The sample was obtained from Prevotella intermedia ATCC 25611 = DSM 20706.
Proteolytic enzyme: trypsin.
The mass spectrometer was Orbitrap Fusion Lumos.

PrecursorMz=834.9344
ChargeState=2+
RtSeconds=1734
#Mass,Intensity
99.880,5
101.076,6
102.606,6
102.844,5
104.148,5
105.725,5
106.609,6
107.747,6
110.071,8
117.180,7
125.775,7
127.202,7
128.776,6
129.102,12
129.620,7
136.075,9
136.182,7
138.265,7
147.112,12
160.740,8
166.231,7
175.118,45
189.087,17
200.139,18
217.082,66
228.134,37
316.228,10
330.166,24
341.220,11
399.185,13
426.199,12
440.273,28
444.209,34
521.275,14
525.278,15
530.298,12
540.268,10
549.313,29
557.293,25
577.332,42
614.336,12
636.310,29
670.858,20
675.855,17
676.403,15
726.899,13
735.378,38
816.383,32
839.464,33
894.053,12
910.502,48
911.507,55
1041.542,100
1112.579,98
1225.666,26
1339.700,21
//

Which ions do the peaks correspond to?
mz,ion
175.12,y1 +R
440.27,y3 +HK
577.33,y4 +H
676.40,y5 +V
839.46,y6 +Y
910.50,y7 +A
1041.54,y8 +M
521.28,y8++
1112.58,y9 +A
1225.67,y10 +L
1339.70,y11 +N
726.90,y12++ +L
217.08,b2 +SE
330.17,b3 +L
444.21,b4 +N
557.29,b5 +L
426.20,b4-H2O
540.27,b5-NH3
189.09,a2
200.14,int LN-CO
228.13,int LN
341.22,int LNL
110.07,H immonium
136.08,Y immonium
911.51,y7 isotope

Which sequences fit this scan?
SELNLAMAYVHHKR
ID confidence: 99%

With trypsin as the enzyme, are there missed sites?
The count is 1, after K13.

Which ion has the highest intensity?
m/z 1041.542 represents y8, namely the last 8 residues (MAYVHHKR), charge 1+.

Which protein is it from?
TonB-dependent receptor (CTM46_01515, A0A2D3LI43), residues 377 to 390 (shared; other genes: 11).

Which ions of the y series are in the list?
y1, y3, y4, y5, y6, y7, y8, y9, y10, y11 and y12.